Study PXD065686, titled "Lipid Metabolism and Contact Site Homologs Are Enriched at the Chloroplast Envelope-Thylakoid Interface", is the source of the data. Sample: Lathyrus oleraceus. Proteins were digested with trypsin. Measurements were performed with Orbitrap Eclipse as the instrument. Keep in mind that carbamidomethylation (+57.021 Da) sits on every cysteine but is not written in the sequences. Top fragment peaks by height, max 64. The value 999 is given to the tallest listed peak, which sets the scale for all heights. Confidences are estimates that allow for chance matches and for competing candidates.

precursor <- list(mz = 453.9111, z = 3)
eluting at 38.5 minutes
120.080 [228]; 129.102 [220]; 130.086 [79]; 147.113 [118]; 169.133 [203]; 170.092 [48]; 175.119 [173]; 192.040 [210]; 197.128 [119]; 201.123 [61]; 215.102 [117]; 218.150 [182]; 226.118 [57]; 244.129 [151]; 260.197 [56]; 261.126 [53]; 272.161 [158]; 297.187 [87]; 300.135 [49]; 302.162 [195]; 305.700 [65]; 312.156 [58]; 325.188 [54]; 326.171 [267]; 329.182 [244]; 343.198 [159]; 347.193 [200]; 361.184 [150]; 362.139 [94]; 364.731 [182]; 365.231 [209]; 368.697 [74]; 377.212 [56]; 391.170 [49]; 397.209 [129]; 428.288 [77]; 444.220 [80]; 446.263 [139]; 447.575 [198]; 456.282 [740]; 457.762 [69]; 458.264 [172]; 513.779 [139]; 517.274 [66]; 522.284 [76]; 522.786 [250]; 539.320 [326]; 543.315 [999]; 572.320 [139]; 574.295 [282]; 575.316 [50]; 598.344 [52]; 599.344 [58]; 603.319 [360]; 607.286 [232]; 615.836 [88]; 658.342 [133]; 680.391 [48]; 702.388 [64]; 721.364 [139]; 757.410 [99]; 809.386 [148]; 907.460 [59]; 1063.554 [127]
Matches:
  KDVIM(ox)VDPVEAK: 99%
Modifications: oxidation on M5
Chemical formula: C59H102N14O20S
Calculated mass: 1358.7116 Da
Error: -0.1 ppm
Matched intensity: 59%
Bond coverage: 10 of 11
From protein: Uncharacterized protein (KIW84_040359, A0A9D4X7B5)
Residues: 65-76
Neutral mass: 1358.711 Da
Fragment assignments:
y5: 543.315
b4: 456.282
b5: 603.319
b5-CH4SO: 539.320
b3-NH3: 326.171
y3-H2O: 329.182
y1-H2O: 129.102
int. PV-CO: 169.133
y3: 347.193
b5^2: 302.162
y2: 218.150
b3: 343.198
y5^2: 272.161
b2: 244.129
y4: 446.263
y6: 658.342
int. PVEA: 397.209
int. PV: 197.128
y1: 147.113
int. DV: 215.102
y7: 757.410
int. M(ox)VD: 362.139
y1-NH3: 130.086
a4: 428.288
b6: 702.388
y2-NH3: 201.123
int. VDP: 312.156
b2-H2O: 226.118
b3-H2O: 325.188
int. IM(ox): 261.126